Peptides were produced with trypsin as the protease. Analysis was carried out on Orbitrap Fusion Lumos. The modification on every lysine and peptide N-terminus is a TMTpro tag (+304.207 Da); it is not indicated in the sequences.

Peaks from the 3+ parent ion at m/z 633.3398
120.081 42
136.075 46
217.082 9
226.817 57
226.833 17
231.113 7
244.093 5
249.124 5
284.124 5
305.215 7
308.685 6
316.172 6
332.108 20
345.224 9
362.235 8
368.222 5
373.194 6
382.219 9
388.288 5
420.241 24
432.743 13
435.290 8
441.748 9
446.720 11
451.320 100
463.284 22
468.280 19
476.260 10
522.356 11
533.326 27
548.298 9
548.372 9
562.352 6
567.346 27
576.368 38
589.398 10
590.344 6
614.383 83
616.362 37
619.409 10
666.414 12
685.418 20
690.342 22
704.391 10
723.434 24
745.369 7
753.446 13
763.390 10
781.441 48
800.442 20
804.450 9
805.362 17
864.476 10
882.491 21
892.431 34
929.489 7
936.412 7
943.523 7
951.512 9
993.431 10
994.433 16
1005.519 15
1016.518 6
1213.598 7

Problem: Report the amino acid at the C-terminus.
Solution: Lysine (K).

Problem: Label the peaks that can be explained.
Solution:
| m/z | ion |
|---|---|
| 120.08 | Imm-F |
| 136.08 | Imm-Y |
| 217.08 | internal SE |
| 231.11 | internal TF-H2O |
| 249.12 | internal TF |
| 305.22 | whole tag |
| 332.11 | internal SED |
| 420.24 | b1 |
| 451.32 | y1 |
| 533.33 | b2 |
| 614.38 | y2 |
| 616.36 | b3-H2O |
| 685.42 | y3 |
| 753.45 | a4 |
| 781.44 | b4 |
| 800.44 | y4 |
| 864.48 | b5-H2O |
| 882.49 | b5 |
| 929.49 | y5 |
| 951.51 | b6-H2O |
| 1016.52 | y6 |
| 1213.60 | b8 |

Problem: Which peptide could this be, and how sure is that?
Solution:
1) DLTFTSEDAYK (0.99)

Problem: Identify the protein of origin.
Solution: histidine kinase (Bd1335, Q6MNC4), residues 20 to 30.

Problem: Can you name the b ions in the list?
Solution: b1, b2, b4, b5 and b8.